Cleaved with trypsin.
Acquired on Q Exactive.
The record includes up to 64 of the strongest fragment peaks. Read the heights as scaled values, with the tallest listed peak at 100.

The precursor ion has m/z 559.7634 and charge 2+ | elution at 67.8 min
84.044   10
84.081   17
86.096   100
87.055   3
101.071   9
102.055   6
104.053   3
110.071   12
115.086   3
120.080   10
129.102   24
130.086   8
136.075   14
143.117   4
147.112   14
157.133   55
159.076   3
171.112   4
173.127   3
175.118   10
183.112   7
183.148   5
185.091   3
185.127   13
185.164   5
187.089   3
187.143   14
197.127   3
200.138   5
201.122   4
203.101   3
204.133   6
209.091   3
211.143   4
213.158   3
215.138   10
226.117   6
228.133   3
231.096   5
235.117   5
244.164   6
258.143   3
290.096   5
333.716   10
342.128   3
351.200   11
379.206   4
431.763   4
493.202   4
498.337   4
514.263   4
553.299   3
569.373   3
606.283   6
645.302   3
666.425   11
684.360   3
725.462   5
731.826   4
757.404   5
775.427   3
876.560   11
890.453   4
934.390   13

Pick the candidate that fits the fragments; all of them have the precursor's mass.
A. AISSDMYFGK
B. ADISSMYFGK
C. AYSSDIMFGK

The answer is AISSDMYFGK, option A. b and y ions matched in the spectrum: 7 for A, 5 for B and 3 for C.

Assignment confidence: firm
Fragment matches: imm L/I 86.096, a2 157.133, y1-H2O 129.102, imm K-NH3 84.081, imm Y 136.075, y1 147.112, y8 934.390, b2 185.127, y3 351.200, imm F 120.080, y1-NH3 130.086, internal IS-H2O 183.112, a3 244.164, y2 204.133, internal SSD 290.096, y4 514.263, internal IS 201.122, y5 645.302, internal IS-CO 173.127, imm M 104.053